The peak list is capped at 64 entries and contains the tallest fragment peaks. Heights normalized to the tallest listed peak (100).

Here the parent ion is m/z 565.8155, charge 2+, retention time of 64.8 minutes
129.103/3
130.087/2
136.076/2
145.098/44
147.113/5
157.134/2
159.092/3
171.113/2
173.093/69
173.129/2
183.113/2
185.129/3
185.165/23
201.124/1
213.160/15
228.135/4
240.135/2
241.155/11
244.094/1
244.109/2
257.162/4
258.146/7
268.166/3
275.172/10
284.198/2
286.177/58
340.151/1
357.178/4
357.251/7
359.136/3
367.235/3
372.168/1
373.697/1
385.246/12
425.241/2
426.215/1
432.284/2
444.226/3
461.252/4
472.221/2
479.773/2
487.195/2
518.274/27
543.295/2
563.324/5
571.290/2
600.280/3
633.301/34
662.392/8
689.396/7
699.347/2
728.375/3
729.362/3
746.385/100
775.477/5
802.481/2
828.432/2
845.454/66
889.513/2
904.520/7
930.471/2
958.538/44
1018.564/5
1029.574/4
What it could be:
#1 TALVLDGWQK - very high, 99%
Mods: none | Calculated monoisotopic mass: 1129.6132 Da | Precursor mass error: +2.9 ppm | Backbone bonds with an ion: 9 of 9 | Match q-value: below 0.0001 | Residues the ladder does not order: none
Annotated peaks:
* 147.113 = y1
* 275.172 = y2
* 461.252 = y3
* 518.274 = y4
* 633.301 = y5
* 746.385 = y6
* 373.697 = y6++
* 845.454 = y7
* 958.538 = y8
* 479.773 = y8++
* 1029.574 = y9
* 173.093 = b2
* 286.177 = b3
* 385.246 = b4
* 129.103 = y1-H2O
* 130.087 = y1-NH3
* 257.162 = y2-H2O
* 258.146 = y2-NH3
* 444.226 = y3-NH3
* 728.375 = y6-H2O
* 729.362 = y6-NH3
* 828.432 = y7-NH3
* 268.166 = b3-H2O
* 367.235 = b4-H2O
* 145.098 = a2
* 357.251 = a4
* 157.134 = int. AL-CO
* 185.129 = int. AL
* 185.165 = int. LV-CO
* 213.160 = int. LV
* 244.109 = int. GW
* 284.198 = int. ALV
* 359.136 = int. DGW
* 372.168 = int. GWQ
* 472.221 = int. LDGW
* 487.195 = int. DGWQ
* 159.092 = immonium W

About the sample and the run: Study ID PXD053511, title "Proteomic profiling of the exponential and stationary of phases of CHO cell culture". Organism: Cricetulus griseus. A non-antibody-producing CHO-K1GS cell line was grown in shake flasks to compare the proteome of exponential and stationary growth phases. Cells were harvested at 96 h (exponential, n = 4 flasks) and at 168 h (stationary, n = 4 flasks) after seeding. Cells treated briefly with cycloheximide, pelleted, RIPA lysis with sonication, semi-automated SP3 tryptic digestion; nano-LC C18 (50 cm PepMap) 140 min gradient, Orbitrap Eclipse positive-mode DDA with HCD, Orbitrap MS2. Recorded for this sample: strain: CHO-K1GS (non-antibody producing); material: cell pellet; medium: CD FortiCHO with 4 mM L-glutamine; treatment: cycloheximide before harvest; dose: 100 µg/ml for 5 min; time: 96 h (exponential phase). The peptides result from digestion with trypsin. Note that the data were acquired on Orbitrap Eclipse with HCD fragmentation.